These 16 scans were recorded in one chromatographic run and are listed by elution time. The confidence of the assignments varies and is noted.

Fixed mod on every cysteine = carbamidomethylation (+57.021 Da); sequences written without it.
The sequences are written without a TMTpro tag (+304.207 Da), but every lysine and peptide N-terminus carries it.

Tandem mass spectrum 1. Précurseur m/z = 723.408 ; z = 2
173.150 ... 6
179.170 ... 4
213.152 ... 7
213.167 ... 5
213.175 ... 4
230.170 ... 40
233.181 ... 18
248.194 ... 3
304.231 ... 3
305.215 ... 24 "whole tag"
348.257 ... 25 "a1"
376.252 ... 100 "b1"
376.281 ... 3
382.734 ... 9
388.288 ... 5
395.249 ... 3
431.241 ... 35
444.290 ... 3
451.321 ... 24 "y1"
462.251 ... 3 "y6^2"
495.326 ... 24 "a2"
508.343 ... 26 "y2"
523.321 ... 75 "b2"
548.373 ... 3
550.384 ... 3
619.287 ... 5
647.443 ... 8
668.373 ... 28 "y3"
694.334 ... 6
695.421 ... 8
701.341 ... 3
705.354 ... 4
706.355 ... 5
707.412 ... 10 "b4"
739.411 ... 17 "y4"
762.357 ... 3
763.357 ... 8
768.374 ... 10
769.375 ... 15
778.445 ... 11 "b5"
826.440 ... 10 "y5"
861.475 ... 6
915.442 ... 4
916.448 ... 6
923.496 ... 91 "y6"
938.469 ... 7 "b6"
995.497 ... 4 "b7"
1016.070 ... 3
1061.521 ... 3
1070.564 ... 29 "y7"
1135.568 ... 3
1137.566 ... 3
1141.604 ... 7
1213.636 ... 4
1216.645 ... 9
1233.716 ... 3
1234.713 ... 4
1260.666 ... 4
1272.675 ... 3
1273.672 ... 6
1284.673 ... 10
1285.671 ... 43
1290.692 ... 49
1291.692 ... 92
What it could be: {"AFPSACGK": 0.99}
PTMs: only the fixed ones
Peptide ends: one end was not made by the enzyme
Stretches of unproven order: none

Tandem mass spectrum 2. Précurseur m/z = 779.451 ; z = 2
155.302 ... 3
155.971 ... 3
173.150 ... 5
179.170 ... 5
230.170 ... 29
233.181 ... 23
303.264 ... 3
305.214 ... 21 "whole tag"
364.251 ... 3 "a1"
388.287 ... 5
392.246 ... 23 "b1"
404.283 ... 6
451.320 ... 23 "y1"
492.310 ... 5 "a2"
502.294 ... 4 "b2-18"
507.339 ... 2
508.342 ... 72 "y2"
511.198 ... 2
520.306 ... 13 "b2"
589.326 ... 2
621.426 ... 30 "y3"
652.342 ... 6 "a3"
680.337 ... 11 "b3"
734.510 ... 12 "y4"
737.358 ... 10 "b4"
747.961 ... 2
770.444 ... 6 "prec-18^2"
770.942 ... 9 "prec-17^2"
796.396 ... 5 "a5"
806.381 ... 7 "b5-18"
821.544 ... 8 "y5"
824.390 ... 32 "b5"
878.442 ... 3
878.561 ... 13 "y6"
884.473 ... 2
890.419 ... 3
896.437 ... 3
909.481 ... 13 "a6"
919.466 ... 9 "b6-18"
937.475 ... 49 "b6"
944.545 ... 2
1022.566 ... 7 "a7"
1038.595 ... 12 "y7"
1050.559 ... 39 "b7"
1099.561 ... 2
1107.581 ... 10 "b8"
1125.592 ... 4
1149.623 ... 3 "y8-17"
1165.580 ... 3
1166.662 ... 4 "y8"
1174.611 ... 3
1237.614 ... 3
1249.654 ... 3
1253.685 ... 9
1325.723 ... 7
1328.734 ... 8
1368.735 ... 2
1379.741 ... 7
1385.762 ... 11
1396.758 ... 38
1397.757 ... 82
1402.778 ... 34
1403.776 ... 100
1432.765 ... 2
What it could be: {"SQCGSLIGK": 0.99}
PTMs: only the fixed ones
Peptide ends: one end was not made by the enzyme
Stretches of unproven order: none

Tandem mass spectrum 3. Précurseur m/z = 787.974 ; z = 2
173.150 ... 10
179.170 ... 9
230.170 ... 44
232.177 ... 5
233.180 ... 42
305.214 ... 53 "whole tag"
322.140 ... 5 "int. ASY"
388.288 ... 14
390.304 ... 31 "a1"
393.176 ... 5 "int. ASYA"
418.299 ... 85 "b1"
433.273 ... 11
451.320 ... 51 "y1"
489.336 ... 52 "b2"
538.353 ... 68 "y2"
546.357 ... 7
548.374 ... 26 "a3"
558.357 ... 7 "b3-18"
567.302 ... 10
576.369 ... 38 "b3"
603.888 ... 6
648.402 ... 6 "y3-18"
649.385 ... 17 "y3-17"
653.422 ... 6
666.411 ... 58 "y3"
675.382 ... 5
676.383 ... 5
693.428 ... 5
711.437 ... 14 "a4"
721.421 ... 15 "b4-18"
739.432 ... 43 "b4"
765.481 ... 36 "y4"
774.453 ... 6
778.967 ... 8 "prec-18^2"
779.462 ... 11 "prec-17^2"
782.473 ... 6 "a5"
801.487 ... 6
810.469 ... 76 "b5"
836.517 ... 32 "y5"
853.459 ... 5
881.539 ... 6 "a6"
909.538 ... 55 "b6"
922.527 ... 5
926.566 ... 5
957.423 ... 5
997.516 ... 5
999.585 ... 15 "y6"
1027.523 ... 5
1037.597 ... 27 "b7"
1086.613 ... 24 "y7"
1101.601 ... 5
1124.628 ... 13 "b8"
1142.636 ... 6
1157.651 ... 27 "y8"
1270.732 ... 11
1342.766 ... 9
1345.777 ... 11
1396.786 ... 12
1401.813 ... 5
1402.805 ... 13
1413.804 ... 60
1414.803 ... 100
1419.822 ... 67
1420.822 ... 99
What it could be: {"LASYAVQSK": 0.99}
PTMs: only the fixed ones
Taxon: Homo sapiens
Peptide ends: one end was not made by the enzyme
Stretches of unproven order: none

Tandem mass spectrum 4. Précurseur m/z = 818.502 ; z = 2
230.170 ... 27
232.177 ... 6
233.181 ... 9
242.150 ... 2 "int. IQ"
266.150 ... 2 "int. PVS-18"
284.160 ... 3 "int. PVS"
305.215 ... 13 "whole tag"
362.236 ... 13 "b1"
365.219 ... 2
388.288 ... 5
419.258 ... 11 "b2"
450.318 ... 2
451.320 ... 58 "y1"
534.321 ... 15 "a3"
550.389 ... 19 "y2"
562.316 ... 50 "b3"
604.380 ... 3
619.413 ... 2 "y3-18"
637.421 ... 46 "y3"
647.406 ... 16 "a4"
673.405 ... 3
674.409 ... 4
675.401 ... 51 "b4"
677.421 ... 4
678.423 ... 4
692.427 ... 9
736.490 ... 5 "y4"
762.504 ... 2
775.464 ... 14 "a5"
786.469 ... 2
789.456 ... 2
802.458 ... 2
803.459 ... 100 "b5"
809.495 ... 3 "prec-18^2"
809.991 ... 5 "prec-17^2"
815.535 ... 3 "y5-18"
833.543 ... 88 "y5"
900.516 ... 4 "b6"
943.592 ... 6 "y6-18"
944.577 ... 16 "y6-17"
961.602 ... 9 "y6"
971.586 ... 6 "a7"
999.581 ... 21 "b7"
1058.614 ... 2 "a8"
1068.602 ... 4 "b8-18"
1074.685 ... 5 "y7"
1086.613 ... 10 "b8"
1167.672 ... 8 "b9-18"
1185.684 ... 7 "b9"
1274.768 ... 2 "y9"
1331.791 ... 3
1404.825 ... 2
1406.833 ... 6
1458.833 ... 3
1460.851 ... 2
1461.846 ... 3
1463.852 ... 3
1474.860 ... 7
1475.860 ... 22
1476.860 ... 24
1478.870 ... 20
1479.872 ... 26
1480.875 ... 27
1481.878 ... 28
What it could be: {"GGE[Methyl]IQPVSVK": 0.90}
PTMs: methylation on E3
Taxon: Homo sapiens
Stretches of unproven order: none

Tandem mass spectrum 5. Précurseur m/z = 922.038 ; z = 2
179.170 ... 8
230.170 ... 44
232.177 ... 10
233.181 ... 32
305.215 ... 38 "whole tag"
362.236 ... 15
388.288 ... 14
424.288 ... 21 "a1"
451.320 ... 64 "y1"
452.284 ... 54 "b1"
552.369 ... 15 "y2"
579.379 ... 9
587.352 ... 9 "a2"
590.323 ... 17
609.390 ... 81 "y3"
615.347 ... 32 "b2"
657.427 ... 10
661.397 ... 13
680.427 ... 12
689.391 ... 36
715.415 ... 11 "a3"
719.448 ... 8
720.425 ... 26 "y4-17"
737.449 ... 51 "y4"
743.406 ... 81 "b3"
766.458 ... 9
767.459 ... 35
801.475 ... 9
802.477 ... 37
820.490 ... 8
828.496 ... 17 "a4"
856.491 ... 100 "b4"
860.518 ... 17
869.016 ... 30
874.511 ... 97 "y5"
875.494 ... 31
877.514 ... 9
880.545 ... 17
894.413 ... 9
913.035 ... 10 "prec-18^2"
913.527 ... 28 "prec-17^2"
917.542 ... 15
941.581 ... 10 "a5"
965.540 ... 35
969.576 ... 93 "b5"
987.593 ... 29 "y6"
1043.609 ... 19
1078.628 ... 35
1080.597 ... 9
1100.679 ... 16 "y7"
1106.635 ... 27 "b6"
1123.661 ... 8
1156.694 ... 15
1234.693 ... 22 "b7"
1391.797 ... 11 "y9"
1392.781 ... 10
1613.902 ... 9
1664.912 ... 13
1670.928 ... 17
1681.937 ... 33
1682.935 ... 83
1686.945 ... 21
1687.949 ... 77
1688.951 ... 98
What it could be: {"FYQLIHQGTK": 0.99}
PTMs: only the fixed ones
Taxon: Homo sapiens
Peptide ends: one end was not made by the enzyme
Stretches of unproven order: none

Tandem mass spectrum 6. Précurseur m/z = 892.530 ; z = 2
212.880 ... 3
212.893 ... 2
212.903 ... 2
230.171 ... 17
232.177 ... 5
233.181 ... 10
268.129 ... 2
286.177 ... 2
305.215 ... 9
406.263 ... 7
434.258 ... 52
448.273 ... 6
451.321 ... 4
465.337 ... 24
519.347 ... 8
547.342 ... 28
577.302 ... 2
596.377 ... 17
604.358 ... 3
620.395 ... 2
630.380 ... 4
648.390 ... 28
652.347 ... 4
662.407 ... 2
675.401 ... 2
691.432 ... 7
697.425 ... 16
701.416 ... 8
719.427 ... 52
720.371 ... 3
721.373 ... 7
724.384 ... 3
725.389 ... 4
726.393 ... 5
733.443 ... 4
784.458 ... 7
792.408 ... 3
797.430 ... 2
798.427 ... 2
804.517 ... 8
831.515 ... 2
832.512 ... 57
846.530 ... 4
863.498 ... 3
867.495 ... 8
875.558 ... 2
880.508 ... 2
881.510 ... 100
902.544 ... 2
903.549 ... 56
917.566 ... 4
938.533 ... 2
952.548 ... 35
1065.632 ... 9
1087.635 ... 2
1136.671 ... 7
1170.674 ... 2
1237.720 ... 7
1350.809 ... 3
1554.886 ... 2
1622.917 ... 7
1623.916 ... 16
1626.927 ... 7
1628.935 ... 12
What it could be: none found

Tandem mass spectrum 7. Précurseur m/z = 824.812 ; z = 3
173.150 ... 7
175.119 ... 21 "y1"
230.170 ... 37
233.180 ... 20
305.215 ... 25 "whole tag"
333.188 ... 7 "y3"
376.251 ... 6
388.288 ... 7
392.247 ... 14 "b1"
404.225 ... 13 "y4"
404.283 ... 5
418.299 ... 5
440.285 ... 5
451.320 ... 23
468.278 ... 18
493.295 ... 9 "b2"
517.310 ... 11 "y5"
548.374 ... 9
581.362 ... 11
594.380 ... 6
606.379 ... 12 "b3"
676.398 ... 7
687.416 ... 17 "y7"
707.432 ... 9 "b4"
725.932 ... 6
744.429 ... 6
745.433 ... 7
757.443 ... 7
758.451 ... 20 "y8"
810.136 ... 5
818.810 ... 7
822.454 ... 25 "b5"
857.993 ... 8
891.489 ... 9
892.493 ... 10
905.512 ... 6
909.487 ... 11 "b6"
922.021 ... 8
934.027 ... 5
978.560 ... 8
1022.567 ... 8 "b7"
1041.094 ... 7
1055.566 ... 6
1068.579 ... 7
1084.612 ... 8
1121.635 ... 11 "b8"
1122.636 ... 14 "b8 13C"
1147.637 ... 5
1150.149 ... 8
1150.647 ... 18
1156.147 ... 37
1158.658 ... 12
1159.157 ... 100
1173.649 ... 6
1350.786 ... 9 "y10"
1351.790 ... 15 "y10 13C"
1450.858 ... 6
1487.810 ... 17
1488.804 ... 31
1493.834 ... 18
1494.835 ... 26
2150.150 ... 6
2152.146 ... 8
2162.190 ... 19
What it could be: {"STLTDSLVCKAGIIASAR with an M+1 precursor": 0.99}
PTMs: only the fixed ones
Taxon: Homo sapiens
Stretches of unproven order: C9-K10, G12-I13, S16-A17

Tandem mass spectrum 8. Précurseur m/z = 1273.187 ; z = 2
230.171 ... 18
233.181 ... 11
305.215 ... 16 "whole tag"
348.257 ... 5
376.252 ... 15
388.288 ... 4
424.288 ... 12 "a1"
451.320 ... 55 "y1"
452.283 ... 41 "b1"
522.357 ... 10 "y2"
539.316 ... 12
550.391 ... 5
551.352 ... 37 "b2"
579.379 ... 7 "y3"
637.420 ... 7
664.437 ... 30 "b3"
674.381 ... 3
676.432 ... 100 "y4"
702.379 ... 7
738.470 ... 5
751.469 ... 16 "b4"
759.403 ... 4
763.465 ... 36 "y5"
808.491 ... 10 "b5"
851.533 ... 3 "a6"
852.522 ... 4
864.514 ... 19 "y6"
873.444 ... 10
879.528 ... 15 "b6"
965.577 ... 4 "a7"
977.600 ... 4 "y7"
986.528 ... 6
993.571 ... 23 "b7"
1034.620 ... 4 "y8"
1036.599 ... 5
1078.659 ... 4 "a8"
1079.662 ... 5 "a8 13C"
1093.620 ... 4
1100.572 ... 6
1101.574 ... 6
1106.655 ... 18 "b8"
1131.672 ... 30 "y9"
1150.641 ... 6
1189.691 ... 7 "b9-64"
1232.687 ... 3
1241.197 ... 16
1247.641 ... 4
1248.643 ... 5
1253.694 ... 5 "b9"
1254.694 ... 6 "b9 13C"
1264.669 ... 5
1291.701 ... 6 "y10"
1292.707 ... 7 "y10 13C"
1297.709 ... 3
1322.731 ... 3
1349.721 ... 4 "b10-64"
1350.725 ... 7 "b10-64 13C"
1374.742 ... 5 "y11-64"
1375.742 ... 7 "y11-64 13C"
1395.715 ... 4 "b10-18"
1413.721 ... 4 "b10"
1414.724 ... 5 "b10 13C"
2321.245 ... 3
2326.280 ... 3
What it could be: {"FVLSGANIM[Oxidation]CPGLTSPGAK with an M+1 precursor": 0.90}
PTMs: oxidation on M9
Stretches of unproven order: none

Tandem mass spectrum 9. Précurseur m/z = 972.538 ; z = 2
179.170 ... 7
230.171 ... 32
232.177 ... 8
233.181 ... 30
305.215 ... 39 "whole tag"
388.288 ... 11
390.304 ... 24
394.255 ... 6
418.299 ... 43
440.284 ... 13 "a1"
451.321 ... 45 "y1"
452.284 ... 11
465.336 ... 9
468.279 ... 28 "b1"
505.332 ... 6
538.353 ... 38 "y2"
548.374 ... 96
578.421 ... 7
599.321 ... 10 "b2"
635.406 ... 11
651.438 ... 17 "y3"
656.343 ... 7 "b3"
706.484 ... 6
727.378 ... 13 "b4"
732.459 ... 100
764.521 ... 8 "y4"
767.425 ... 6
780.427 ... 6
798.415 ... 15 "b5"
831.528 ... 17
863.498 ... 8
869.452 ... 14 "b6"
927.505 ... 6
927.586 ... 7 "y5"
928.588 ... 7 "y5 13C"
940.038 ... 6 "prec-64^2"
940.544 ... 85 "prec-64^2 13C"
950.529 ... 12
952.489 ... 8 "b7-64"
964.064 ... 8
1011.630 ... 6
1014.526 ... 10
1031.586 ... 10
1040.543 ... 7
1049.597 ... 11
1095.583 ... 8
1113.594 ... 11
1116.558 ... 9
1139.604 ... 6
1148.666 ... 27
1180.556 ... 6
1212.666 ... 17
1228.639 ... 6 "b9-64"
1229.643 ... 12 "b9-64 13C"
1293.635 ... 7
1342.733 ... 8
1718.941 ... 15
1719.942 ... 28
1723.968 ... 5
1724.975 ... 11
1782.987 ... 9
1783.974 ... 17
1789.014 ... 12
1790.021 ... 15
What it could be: {"YMGAAAM[Oxidation]YLISK with an M+1 precursor": 0.99}
PTMs: oxidation on M7
Taxon: Homo sapiens
Stretches of unproven order: none

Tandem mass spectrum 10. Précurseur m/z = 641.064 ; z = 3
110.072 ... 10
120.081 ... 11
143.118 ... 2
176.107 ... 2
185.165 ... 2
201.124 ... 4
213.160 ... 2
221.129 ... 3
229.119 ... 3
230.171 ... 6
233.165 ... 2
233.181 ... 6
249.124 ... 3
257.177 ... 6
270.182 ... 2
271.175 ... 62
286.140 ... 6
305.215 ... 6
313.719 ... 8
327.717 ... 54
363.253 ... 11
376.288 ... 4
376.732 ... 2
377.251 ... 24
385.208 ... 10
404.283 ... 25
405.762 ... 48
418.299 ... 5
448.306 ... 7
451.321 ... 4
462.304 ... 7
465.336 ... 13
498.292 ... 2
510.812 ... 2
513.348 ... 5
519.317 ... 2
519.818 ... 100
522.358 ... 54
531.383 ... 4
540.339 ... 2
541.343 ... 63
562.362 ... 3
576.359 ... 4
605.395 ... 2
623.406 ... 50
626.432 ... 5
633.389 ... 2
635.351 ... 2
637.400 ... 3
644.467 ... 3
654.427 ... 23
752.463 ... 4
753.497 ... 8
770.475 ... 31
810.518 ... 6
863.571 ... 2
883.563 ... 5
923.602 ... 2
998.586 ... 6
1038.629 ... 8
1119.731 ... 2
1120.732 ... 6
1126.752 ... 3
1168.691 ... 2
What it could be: no confident match

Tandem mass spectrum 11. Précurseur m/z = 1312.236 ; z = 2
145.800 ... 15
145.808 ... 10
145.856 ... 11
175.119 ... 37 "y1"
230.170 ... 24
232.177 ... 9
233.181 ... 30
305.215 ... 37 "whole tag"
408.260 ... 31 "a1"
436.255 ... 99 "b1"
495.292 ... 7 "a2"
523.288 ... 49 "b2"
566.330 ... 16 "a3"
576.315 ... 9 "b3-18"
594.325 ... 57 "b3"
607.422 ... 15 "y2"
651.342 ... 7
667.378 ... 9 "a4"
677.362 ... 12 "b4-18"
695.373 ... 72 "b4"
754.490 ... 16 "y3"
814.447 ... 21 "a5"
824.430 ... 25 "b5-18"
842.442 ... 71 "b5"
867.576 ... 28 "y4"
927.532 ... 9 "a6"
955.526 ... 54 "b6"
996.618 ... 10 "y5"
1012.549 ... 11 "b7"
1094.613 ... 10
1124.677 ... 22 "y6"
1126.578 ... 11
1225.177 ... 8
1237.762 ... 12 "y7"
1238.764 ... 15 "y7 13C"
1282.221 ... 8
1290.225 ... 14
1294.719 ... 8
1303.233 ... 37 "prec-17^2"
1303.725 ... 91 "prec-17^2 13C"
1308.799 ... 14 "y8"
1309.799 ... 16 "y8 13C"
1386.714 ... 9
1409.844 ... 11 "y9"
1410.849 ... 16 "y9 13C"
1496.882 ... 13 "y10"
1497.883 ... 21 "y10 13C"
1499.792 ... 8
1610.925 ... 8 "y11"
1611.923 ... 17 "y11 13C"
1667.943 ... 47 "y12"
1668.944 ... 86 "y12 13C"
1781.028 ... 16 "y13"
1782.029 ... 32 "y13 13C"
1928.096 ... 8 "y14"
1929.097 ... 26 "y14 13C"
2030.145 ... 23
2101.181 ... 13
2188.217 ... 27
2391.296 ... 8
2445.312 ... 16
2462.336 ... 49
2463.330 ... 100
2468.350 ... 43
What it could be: {"MSATFIGNSTAIQELFKR with an M+1 precursor": 0.98}
PTMs: only the fixed ones
Stretches of unproven order: none

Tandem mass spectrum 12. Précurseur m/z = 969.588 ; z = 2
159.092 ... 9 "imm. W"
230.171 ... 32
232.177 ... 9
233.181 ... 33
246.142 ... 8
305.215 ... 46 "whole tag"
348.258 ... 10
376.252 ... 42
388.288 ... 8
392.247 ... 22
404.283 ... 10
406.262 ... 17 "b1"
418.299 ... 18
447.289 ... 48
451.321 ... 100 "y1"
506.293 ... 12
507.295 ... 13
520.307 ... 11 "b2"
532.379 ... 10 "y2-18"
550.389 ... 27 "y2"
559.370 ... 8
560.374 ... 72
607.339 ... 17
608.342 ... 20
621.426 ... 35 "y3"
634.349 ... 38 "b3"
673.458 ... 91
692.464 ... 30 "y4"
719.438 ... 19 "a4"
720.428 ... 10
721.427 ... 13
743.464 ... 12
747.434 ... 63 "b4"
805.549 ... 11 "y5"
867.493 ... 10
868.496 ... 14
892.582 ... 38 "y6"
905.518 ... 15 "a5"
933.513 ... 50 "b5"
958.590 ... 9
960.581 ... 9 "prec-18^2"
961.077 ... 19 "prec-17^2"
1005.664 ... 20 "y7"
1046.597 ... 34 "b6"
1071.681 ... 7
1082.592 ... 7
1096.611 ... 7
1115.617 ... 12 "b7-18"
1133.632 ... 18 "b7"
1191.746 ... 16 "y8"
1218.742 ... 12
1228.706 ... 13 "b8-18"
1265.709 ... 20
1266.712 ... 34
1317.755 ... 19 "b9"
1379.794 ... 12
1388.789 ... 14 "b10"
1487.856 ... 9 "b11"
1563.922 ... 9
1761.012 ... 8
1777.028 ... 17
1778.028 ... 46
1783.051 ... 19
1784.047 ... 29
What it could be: {"TNNLWISLAAVK": 0.99}
PTMs: only the fixed ones
Taxon: Homo sapiens
Peptide ends: one end was not made by the enzyme
Stretches of unproven order: none

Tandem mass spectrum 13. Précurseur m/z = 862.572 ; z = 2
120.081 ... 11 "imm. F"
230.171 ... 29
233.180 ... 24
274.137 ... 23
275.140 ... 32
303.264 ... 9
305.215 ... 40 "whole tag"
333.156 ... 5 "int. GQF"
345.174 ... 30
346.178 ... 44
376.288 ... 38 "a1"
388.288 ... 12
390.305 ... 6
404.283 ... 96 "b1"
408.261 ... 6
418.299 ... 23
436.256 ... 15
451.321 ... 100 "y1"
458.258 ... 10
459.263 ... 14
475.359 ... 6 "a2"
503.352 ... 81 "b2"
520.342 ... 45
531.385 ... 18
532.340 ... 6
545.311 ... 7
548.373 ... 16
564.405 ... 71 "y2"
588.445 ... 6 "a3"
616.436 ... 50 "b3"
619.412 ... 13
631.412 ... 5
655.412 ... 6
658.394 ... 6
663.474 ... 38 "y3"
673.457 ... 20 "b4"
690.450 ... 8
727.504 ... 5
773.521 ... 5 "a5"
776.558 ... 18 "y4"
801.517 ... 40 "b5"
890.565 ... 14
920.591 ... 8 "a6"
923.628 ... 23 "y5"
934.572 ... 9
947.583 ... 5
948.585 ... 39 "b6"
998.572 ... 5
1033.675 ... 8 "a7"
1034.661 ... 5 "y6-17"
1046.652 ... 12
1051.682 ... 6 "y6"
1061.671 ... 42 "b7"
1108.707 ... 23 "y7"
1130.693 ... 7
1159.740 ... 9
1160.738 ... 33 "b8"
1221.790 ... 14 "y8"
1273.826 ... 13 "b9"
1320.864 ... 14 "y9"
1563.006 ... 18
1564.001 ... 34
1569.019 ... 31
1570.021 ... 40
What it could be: {"VVLGQFLVLK": 0.99}
PTMs: only the fixed ones
Taxon: Homo sapiens
Peptide ends: one end was not made by the enzyme
Stretches of unproven order: none

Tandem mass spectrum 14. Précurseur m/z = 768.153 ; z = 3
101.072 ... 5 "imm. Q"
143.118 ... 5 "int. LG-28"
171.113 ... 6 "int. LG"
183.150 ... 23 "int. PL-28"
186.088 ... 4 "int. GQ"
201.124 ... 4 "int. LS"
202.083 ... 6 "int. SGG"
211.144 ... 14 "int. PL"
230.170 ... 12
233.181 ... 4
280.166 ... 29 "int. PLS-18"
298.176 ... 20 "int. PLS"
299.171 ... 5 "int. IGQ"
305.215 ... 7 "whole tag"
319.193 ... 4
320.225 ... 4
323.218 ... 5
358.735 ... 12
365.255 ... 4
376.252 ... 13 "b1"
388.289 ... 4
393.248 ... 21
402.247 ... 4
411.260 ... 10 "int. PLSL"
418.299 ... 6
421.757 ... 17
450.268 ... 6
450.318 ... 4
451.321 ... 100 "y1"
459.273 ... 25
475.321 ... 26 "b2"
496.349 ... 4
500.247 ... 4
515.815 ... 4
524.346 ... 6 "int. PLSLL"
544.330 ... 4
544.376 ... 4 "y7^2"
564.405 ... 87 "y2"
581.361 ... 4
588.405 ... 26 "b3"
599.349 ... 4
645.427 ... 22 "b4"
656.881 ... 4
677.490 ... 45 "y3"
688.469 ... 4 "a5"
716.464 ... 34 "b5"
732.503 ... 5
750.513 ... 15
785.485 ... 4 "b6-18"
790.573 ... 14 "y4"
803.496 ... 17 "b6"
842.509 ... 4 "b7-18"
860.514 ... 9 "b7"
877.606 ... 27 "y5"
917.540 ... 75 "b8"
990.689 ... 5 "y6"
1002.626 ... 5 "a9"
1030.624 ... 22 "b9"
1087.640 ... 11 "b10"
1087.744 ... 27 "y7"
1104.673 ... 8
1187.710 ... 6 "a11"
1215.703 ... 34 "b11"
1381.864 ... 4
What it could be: {"AVLGASGGIGQPLSLLLK": 0.99}
PTMs: only the fixed ones
Taxon: Homo sapiens
Peptide ends: one end was not made by the enzyme
Stretches of unproven order: none

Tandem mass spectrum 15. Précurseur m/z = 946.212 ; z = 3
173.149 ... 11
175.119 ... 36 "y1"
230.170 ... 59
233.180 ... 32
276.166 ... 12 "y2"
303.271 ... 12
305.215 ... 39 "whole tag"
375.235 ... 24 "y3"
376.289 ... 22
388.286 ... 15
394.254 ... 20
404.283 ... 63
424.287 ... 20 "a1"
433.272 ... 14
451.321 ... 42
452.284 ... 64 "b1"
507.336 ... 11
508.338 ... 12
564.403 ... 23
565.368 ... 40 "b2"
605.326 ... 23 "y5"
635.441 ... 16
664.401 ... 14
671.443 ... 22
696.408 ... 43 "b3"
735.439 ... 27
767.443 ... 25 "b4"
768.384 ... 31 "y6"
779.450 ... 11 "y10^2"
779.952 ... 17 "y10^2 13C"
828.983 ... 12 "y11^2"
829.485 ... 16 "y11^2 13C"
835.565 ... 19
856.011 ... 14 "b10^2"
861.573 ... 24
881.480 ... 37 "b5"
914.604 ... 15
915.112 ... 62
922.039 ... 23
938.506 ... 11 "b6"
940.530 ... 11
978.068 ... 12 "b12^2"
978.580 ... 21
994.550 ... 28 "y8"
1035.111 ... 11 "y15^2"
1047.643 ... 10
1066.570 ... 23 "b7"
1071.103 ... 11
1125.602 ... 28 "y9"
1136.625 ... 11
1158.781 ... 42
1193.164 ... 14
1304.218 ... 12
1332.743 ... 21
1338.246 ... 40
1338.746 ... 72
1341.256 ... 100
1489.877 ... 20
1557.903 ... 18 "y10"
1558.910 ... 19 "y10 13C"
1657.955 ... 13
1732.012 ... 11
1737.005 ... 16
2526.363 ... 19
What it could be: {"FLMANGQLVKMLLYTEVTR with an M+1 precursor": 0.85, "another sequence or form": 0.15}
PTMs: only the fixed ones
Stretches of unproven order: T15-E16

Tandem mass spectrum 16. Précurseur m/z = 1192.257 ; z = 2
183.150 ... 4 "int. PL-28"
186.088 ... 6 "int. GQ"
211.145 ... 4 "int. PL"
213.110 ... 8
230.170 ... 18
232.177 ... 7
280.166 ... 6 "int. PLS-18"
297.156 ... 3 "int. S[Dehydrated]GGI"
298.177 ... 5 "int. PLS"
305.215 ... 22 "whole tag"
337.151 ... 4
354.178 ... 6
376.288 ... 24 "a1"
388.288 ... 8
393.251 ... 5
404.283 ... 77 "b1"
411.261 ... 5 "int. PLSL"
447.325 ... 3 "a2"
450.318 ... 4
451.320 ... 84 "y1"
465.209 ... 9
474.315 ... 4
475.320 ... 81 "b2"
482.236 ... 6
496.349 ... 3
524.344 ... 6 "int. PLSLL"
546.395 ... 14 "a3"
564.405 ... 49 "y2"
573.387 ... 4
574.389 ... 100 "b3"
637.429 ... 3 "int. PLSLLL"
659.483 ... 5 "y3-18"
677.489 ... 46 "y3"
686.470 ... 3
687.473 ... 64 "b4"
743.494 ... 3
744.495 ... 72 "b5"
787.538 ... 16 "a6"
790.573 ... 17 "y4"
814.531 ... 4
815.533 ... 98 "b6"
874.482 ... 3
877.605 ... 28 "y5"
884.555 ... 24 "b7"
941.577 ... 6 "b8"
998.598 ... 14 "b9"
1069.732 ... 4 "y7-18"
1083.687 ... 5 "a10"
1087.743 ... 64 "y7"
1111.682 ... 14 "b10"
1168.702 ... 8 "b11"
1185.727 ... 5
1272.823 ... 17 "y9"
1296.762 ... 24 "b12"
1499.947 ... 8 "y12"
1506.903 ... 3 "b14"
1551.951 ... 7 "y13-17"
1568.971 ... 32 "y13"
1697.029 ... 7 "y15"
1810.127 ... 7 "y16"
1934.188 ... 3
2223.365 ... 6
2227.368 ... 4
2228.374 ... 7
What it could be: {"VAVLGAS[Dehydrated]GGIGQPLSLLLK": 0.90}
PTMs: dehydration on S7
Taxon: Homo sapiens
Stretches of unproven order: P13-L14

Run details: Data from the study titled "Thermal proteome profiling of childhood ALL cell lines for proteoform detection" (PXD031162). organism=Homo sapiens. Cells heated 3 min at 8 temperatures (41–63 °C), freeze-thaw lysis, soluble fraction digested with Lys-C/trypsin, TMTpro 16-plex labeled (two cell lines per set), HiRIEF fractionation (pI 3-10), nanoLC C18 on Q Exactive HF, DDA top5 HCD. Sample details: material: cells; health: childhood B cell precursor acute lymphoblastic leukemia; extract: soluble protein after heat treatment; fraction: 56. Proteins were digested with trypsin. The peptide ions were fragmented by HCD; the mass spectrometer was Q Exactive HF.